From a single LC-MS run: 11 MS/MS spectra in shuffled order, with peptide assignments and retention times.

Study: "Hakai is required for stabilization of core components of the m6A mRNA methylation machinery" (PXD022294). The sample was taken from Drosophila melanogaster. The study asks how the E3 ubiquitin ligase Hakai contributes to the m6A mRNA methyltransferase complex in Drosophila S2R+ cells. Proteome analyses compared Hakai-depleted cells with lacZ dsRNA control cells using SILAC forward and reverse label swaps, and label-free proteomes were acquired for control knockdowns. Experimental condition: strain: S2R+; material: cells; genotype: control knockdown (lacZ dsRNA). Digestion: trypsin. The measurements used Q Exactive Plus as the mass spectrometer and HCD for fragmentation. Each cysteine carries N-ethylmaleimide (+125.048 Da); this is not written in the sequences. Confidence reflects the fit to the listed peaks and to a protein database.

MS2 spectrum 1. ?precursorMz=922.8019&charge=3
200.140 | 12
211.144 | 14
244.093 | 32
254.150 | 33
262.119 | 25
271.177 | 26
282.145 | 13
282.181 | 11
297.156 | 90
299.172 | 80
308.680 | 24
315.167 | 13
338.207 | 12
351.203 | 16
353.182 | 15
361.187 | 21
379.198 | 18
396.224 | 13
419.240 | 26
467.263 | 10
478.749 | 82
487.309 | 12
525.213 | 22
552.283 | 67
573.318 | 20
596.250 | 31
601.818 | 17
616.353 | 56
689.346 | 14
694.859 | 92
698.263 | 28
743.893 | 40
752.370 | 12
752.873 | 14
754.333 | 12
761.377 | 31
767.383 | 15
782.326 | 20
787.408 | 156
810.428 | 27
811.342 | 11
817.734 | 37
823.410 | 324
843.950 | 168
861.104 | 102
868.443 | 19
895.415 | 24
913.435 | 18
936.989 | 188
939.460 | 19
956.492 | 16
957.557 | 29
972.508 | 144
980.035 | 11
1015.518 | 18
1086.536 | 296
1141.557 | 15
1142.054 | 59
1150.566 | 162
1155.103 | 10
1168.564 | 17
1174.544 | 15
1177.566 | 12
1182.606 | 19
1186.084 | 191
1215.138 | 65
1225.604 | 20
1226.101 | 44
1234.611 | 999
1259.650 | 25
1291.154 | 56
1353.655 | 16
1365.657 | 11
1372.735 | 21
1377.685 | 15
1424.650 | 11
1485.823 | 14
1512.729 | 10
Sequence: ANLPAQCAWLSGNLVFPQDEVGRR
Chance of being right: 99%
Ion assignments: y4 487.31 | y5 616.35 | y5++ 308.68 | y8 956.49 | y8++ 478.75 | y9++ 552.28 | y10++ 601.82 | y13++ 743.89 | y14++ 787.41 | y15++ 843.95 | y16++ 936.99 | y17++ 972.51 | y18++ 1086.54 | y19++ 1150.57 | y20++ 1186.08 | y21++ 1234.61 | y21+++ 823.41 | y22++ 1291.15 | y22+++ 861.10 | b3 299.17 | b4 396.22 | b5 467.26 | y8-NH3 939.46 | y19-H2O++ 1141.56 | y19-NH3++ 1142.05 | y20-NH3++ 1177.57 | y21-H2O++ 1225.60 | y21-NH3++ 1226.10 | b3-NH3 282.15 | b4-NH3 379.20 | a3 271.18 | internal LP 211.14 | internal QD 244.09 | internal LPA 282.18 | internal PAQ 297.16 | internal PAQC 525.21 | internal PAQCA 596.25 | internal PAQCAW 782.33
Retention time: 211.0 min

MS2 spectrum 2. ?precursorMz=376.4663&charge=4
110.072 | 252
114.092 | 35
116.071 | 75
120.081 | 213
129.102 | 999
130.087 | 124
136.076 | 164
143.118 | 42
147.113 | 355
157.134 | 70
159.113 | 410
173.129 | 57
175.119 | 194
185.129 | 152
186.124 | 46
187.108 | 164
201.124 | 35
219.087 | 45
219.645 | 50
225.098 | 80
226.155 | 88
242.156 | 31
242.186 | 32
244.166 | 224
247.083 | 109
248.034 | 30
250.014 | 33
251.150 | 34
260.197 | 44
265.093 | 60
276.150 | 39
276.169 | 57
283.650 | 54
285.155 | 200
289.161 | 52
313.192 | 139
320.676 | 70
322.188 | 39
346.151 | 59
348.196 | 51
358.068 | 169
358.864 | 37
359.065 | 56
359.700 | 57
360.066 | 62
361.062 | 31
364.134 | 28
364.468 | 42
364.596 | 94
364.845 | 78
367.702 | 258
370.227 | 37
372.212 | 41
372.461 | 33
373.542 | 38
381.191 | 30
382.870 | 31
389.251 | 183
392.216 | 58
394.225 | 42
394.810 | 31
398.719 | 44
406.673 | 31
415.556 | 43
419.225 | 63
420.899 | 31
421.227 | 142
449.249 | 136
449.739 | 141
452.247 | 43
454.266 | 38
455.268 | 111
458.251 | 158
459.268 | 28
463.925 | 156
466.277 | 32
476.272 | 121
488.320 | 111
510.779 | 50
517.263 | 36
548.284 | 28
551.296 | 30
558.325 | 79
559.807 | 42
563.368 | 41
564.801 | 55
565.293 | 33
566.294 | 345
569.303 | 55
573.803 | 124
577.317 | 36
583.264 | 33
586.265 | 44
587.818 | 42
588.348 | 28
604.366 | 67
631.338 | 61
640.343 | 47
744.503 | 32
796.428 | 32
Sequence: LKSHQLTHSNLPK
Chance of being right: 99%
Ion assignments: y1 147.11 | y2 244.17 | y5 558.33 | y6++ 348.20 | y7 796.43 | y7++ 398.72 | y10++ 587.82 | y10+++ 392.22 | y11++ 631.34 | y11+++ 421.23 | y12+++ 463.93 | b2 242.19 | b4 466.28 | b10++ 573.80 | b10+++ 382.87 | y1-H2O 129.10 | y1-NH3 130.09 | y2-H2O 226.16 | y4-NH3 454.27 | y9-NH3++ 510.78 | b4-NH3 449.25 | b5-NH3++ 289.16 | b10-H2O++ 564.80 | b10-NH3++ 565.29 | p-NH3++++ 372.21 | immonium H 110.07 | p-NH3++++ M+1 372.46
Retention time: 32.2 min

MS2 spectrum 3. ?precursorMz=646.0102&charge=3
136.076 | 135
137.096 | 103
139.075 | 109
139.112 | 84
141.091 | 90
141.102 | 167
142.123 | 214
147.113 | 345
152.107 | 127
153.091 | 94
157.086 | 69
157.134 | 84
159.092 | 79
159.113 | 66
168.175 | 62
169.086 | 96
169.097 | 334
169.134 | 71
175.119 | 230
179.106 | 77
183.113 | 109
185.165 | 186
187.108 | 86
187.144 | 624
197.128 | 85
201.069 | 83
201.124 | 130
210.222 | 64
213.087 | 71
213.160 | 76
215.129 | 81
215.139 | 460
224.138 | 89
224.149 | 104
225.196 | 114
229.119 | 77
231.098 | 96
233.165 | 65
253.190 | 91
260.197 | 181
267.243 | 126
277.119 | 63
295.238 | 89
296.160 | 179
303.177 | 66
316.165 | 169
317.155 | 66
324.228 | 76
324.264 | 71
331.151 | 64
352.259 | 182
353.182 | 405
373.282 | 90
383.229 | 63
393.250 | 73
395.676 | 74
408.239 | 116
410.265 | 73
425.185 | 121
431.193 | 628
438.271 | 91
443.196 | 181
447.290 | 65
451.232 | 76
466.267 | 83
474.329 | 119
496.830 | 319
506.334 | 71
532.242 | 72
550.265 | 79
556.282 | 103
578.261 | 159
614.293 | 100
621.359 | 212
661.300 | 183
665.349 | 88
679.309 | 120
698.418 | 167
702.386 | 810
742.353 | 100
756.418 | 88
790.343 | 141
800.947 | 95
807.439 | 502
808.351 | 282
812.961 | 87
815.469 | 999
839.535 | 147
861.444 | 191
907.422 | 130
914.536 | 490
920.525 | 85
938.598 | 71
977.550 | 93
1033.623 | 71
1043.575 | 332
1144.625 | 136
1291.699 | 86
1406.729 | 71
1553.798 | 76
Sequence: ITPAFDFTEVICTLLK
Chance of being right: 99%
Ion assignments: y1 147.11 | y2 260.20 | y3 373.28 | y3++ 187.14 | y4 474.33 | y5 702.39 | y6 815.47 | y6++ 408.24 | y7 914.54 | y8 1043.58 | y9 1144.63 | y10 1291.70 | y11 1406.73 | y12 1553.80 | y14++ 861.44 | b2 215.14 | b4 383.23 | b2-H2O 197.13 | internal PAF 316.17 | internal ICT-H2O 425.19 | internal PAFD 431.19 | internal ICT 443.20 | internal ICTL 556.28 | internal PAFDF 578.26 | internal PAFDFT 679.31
Retention time: 219.5 min

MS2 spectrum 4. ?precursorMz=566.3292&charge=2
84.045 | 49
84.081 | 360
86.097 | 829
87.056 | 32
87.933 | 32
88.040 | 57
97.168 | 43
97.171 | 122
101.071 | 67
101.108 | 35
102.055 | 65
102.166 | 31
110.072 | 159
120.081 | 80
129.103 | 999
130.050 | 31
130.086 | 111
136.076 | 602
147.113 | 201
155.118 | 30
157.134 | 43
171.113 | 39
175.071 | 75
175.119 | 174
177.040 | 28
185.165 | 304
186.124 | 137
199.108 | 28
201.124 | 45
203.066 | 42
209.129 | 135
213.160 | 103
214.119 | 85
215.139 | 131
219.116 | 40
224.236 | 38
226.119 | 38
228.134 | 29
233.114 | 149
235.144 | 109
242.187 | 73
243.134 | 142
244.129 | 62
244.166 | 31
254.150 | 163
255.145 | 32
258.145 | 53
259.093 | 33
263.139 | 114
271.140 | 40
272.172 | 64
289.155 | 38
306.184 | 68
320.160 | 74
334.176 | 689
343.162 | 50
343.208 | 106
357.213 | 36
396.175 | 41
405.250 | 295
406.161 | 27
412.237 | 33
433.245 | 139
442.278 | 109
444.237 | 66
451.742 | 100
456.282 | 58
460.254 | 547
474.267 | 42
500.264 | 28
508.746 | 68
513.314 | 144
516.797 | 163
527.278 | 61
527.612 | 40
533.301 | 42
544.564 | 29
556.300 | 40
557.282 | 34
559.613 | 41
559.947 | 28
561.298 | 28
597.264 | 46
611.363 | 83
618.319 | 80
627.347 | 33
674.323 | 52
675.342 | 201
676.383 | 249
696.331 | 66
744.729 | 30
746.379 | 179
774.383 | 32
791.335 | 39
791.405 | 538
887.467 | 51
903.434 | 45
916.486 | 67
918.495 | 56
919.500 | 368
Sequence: VLKDYAVAPR
Chance of being right: 99%
Ion assignments: y1 175.12 | y2 272.17 | y3 343.21 | y4 442.28 | y5 513.31 | y6 676.38 | y7 791.41 | y8 919.50 | y8++ 460.25 | y9++ 516.80 | b2 213.16 | b4 456.28 | y2-NH3 255.15 | y7-NH3 774.38 | y8-NH3++ 451.74 | a2 185.17 | internal YAV 334.18 | internal LKD 357.21 | immonium K-NH3 84.08 | immonium L/I 86.10 | immonium D 88.04 | immonium K 101.11 | immonium Y 136.08
Retention time: 66.1 min

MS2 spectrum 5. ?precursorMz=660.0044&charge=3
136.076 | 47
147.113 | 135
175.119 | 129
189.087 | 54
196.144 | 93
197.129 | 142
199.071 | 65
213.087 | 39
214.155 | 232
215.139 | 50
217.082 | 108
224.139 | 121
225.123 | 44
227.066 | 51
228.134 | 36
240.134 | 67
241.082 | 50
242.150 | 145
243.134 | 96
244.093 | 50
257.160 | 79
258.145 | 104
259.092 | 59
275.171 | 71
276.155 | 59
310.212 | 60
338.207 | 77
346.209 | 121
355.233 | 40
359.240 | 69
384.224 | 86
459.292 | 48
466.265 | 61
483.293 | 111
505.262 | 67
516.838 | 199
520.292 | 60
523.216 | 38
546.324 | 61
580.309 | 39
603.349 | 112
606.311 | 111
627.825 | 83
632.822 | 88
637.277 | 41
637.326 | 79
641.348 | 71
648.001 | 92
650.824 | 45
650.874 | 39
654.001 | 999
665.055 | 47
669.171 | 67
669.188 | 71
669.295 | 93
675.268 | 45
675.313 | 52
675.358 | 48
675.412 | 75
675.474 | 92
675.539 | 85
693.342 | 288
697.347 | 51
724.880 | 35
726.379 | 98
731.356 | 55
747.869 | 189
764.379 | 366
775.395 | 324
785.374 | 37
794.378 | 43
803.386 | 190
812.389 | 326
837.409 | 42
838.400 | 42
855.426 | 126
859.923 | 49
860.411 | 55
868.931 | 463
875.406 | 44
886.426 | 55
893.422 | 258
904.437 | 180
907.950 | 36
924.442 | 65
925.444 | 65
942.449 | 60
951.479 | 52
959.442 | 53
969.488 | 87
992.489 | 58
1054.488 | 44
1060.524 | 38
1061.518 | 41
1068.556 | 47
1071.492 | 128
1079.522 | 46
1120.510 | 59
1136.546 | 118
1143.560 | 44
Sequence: QLIETEKGSVEASTTQEK
Chance of being right: 99%
Ion assignments: y1 147.11 | y2 276.16 | y4 505.26 | y5 606.31 | y6 693.34 | y7 764.38 | y8 893.42 | y9 992.49 | y10 1079.52 | y11 1136.55 | y12++ 632.82 | y13++ 697.35 | y14++ 747.87 | y15++ 812.39 | y16++ 868.93 | b2 242.15 | b3 355.23 | y2-H2O 258.15 | y8-H2O 875.41 | y10-H2O 1061.52 | y15-H2O++ 803.39 | y16-H2O++ 859.92 | y16-NH3++ 860.41 | b2-H2O 224.14 | b2-NH3 225.12 | b3-NH3 338.21 | b4-H2O 466.27 | b9-NH3 969.49 | b10-NH3 1068.56 | a2 214.16 | p-H2O+++ 654.00 | internal ST 189.09 | internal IE-CO 215.14 | internal IE 243.13
Retention time: 70.6 min

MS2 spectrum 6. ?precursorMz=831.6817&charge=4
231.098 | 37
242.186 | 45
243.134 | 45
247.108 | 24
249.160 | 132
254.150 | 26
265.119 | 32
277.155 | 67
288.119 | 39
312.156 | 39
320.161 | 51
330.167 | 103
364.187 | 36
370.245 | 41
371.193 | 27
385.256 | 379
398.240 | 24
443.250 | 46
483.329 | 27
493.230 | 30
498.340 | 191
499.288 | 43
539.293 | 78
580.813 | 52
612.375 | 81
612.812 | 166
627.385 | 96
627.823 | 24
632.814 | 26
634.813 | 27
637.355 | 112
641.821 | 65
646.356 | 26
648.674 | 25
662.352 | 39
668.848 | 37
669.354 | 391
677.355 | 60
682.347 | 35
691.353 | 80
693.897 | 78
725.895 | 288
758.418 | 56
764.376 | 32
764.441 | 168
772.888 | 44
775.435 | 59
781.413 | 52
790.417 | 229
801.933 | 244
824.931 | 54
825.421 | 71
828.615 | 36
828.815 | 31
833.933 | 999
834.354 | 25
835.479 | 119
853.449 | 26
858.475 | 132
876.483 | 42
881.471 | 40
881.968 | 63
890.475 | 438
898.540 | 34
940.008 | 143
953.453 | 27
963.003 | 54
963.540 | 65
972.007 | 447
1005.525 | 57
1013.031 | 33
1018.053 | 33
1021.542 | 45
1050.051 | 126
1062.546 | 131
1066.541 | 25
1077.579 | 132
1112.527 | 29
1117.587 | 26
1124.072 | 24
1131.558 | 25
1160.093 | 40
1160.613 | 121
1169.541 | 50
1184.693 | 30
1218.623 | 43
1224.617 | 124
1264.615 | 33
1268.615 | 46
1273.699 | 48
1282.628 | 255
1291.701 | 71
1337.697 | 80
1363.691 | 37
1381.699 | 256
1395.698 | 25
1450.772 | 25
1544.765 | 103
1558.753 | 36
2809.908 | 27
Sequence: IKQLEYTEGYGVYLSEIIM[Oxidation]NQAHELPLR
Chance of being right: 99%
Ion assignments: y3 385.26 | y4 498.34 | y5 627.39 | y6 764.44 | y7 835.48 | y8 963.54 | y9 1077.58 | y9++ 539.29 | y10 1224.62 | y10++ 612.81 | y11 1337.70 | y11++ 669.35 | y12 1450.77 | y12++ 725.90 | y13++ 790.42 | y14++ 833.93 | y15++ 890.48 | y16++ 972.01 | y17++ 1021.54 | y18++ 1050.05 | y20++ 1160.09 | b2 242.19 | b3 370.25 | b4 483.33 | b5 612.38 | b6 775.44 | b7 876.48 | b8 1005.53 | b9 1062.55 | b11 1282.63 | b11++ 641.82 | b12 1381.70 | b12++ 691.35 | b13 1544.77 | b13++ 772.89 | b19++ 1124.07 | y10-CH4SO 1160.61 | y10-CH4SO++ 580.81 | y11-CH4SO 1273.70 | y11-CH4SO++ 637.36 | y12-CH4SO++ 693.90 | y13-CH4SO++ 758.42 | y13-H2O++ 781.41 | y14-CH4SO++ 801.93 | y14-H2O++ 824.93 | y14-NH3++ 825.42 | y15-H2O++ 881.47 | y15-NH3++ 881.97 | y16-CH4SO++ 940.01 | y16-H2O++ 963.00 | y17-NH3++ 1013.03 | y18-CH4SO++ 1018.05 | b7-H2O 858.48 | b11-H2O 1264.62 | b11-H2O++ 632.81 | b12-H2O 1363.69 | b12-H2O++ 682.35 | b13-NH3++ 764.38 | internal TE 231.10 | internal LE 243.13 | internal YT-H2O 247.11 | internal YL-CO 249.16 | internal YT 265.12 | internal YL 277.16 | internal TEG 288.12 | internal LSE-H2O 312.16 | internal YGV 320.16 | internal LSE 330.17 | internal YLS 364.19 | internal QLE 371.19 | internal LSEI 443.25 | internal YLSE 493.23 | internal KQLE 499.29
Retention time: 212.4 min

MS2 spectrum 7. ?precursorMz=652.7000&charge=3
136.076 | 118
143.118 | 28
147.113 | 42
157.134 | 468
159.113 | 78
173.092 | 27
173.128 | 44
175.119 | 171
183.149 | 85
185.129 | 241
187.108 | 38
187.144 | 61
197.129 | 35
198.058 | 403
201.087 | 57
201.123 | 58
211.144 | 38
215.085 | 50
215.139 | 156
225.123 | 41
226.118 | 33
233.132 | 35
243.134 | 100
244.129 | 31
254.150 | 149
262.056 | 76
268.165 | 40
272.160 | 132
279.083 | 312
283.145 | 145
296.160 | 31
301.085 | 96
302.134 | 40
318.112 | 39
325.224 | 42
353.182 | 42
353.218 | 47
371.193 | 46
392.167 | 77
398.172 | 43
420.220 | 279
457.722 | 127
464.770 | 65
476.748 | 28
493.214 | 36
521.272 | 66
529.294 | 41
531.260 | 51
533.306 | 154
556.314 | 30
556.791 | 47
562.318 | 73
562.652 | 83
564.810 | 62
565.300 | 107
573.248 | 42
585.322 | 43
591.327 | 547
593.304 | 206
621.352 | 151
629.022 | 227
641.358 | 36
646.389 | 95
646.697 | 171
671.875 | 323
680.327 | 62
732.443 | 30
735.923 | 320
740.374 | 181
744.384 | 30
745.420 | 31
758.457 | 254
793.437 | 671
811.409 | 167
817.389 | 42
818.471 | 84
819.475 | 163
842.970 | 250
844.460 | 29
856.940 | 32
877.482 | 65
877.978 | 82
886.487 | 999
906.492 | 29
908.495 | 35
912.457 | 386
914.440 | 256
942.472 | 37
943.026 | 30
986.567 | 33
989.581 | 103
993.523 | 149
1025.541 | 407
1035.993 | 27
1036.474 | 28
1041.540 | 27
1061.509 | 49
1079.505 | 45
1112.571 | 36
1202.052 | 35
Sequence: ALSVDKTLAEQINELRR
Chance of being right: 99%
Ion assignments: y1 175.12 | y7++ 464.77 | y8++ 529.29 | y9++ 564.81 | y10++ 621.35 | y11++ 671.88 | y12++ 735.92 | y13++ 793.44 | y14++ 842.97 | y14+++ 562.32 | y15++ 886.49 | y15+++ 591.33 | y16++ 943.03 | y16+++ 629.02 | b2 185.13 | b3 272.16 | y15-H2O++ 877.48 | y15-NH3++ 877.98 | b3-H2O 254.15 | b4-H2O 353.22 | a2 157.13 | p-H2O+++ 646.70 | internal SVD 302.13 | internal EQI-H2O 353.18 | internal EQI 371.19 | y14+++ M+1 562.65
Probable second peptide in the scan: M[Oxidation]MITAFPSSFR, charge 2, m/z 652.31; its peaks: b2 279.08 | b3 392.17 | b4 493.21 | y5 593.30 | y6 740.37 | y7 811.41 | y8 912.46 | y9 1025.54
Retention time: 152.9 min

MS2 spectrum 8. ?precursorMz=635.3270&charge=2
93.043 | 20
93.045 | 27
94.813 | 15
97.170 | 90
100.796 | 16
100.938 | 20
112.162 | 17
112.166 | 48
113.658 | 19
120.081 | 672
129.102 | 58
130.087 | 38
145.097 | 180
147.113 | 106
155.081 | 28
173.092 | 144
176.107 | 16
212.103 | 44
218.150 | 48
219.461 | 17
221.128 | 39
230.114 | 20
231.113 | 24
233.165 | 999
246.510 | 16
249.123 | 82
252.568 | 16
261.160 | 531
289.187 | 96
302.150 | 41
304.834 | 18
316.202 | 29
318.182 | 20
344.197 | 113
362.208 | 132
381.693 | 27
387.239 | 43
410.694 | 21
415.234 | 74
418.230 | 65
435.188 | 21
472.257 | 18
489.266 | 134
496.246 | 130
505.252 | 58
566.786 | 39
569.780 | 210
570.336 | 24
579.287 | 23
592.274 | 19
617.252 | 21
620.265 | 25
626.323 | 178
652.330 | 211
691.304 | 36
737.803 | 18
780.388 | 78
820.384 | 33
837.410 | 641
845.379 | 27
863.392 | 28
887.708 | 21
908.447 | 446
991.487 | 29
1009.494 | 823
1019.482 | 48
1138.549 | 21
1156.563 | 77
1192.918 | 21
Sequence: LFTAGQYAEAAK
Chance of being right: 99%
Ion assignments: y1 147.11 | y2 218.15 | y3 289.19 | y4 418.23 | y5 489.27 | y6 652.33 | y7 780.39 | y8 837.41 | y9 908.45 | y10 1009.49 | y10++ 505.25 | y11 1156.56 | b2 261.16 | b3 362.21 | y1-H2O 129.10 | y1-NH3 130.09 | y7-H2O++ 381.69 | y8-NH3 820.38 | y8-NH3++ 410.69 | y10-H2O 991.49 | y10-H2O++ 496.25 | y11-H2O 1138.55 | y11-H2O++ 569.78 | b3-H2O 344.20 | b4-H2O 415.23 | b5-H2O 472.26 | a2 233.17 | p-H2O++ 626.32 | internal TA-CO 145.10 | internal TA-H2O 155.08 | internal TA 173.09 | internal TAG-H2O 212.10 | internal FT-CO 221.13 | internal TAG 230.11 | internal FT-H2O 231.11 | internal FT 249.12 | internal YAEA 435.19 | immonium F 120.08
Retention time: 98.4 min

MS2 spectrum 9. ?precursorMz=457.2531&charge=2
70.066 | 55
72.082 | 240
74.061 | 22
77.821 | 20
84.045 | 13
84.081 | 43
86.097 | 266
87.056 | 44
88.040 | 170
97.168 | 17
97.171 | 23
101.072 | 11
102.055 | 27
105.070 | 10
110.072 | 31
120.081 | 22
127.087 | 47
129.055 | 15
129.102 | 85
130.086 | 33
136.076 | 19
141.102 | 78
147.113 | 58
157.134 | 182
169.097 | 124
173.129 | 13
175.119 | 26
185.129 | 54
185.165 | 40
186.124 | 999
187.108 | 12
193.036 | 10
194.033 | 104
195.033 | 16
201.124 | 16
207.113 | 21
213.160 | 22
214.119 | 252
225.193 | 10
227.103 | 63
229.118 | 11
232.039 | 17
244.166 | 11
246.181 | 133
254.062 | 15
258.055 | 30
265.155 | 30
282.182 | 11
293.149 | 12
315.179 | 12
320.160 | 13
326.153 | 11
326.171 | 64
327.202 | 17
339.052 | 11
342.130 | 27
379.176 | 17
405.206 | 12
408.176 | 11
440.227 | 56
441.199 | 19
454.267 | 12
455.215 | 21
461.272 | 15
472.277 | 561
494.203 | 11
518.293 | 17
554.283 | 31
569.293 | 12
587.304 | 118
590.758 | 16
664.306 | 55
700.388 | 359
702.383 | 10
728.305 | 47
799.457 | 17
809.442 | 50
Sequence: NVIDPEVK
Chance of being right: 99%
Ion assignments: y1 147.11 | y2 246.18 | y4 472.28 | y5 587.30 | y6 700.39 | y7 799.46 | b2 214.12 | b3 327.20 | y1-H2O 129.10 | y1-NH3 130.09 | y4-H2O 454.27 | y5-H2O 569.29 | a1 87.06 | a2 186.12 | internal VI-CO 185.17 | internal ID-CO 201.12 | internal VI 213.16 | internal PE 227.10 | internal ID 229.12 | internal IDP 326.17 | internal DPE 342.13 | internal DPEV 441.20 | internal IDPE 455.22 | immonium P 70.07 | immonium V 72.08 | immonium E-H2O 84.05 | immonium K-NH3 84.08 | immonium L/I 86.10 | immonium D 88.04 | immonium E 102.06
Retention time: 67.7 min

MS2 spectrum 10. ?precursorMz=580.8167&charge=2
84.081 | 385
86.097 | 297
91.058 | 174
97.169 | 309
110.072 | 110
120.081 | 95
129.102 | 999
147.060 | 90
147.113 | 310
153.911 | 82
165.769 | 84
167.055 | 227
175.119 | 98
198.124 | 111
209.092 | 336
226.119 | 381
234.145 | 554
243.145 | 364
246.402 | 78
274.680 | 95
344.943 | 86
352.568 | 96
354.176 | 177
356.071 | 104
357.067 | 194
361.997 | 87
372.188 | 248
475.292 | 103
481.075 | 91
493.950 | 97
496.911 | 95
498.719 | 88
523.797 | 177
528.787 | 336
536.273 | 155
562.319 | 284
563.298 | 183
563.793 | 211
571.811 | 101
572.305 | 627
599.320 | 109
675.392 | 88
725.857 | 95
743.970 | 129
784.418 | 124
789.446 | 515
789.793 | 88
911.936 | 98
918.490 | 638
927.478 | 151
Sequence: NKENLSAAVSK
Chance of being right: 99%
Ion assignments: y1 147.11 | y2 234.15 | y5 475.29 | y6 562.32 | y8 789.45 | y9 918.49 | y10++ 523.80 | b2 243.15 | b3 372.19 | b5 599.32 | y1-H2O 129.10 | b2-NH3 226.12 | b3-H2O 354.18 | p-H2O++ 571.81 | p-NH3++ 572.31 | immonium K-NH3 84.08 | immonium L/I 86.10
Retention time: 34.0 min

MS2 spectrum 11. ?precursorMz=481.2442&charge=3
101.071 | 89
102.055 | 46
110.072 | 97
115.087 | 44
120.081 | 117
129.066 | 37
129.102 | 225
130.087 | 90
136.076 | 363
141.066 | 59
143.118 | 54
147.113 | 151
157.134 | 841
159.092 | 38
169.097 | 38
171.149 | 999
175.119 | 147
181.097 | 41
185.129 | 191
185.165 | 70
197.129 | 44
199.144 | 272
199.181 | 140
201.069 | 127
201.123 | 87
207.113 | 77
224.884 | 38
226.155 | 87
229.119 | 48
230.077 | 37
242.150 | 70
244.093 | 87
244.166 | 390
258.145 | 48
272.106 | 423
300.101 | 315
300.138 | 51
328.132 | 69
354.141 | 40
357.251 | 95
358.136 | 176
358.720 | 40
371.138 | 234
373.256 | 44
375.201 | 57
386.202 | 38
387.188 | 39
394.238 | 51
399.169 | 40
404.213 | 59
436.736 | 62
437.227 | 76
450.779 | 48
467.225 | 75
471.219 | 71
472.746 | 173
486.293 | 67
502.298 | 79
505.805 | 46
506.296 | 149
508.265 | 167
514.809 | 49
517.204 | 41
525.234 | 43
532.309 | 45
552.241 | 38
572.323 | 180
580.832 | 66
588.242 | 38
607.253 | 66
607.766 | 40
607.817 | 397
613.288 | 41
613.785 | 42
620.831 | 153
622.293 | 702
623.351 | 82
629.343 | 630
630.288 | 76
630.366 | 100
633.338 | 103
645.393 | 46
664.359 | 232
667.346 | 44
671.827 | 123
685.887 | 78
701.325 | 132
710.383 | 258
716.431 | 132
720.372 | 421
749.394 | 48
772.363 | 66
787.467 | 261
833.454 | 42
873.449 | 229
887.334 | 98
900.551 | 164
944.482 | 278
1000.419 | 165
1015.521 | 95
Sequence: VVCAAYSHELPK
Chance of being right: 99%
Ion assignments: y1 147.11 | y2 244.17 | y3 357.25 | y4 486.29 | y5 623.35 | y6 710.38 | y7 873.45 | y7++ 437.23 | y8 944.48 | y8++ 472.75 | y9 1015.52 | y9++ 508.27 | y10++ 622.29 | y11++ 671.83 | b2 199.14 | y1-H2O 129.10 | y1-NH3 130.09 | y2-H2O 226.16 | y10-H2O++ 613.29 | y10-NH3++ 613.79 | a2 171.15 | internal SHE 354.14 | internal CAA 371.14 | internal VCA 399.17 | internal SHEL 467.23 | internal YSHE 517.20 | immonium E 102.06 | immonium H 110.07 | immonium Y 136.08
Probable second peptide in the scan: ALNDQLAALKQEK, charge 3, m/z 481.27; its peaks: b2 185.13 | y3 404.21 | y4 532.31 | y5 645.39 | y6 716.43 | y7 787.47 | y8 900.55
Retention time: 99.8 min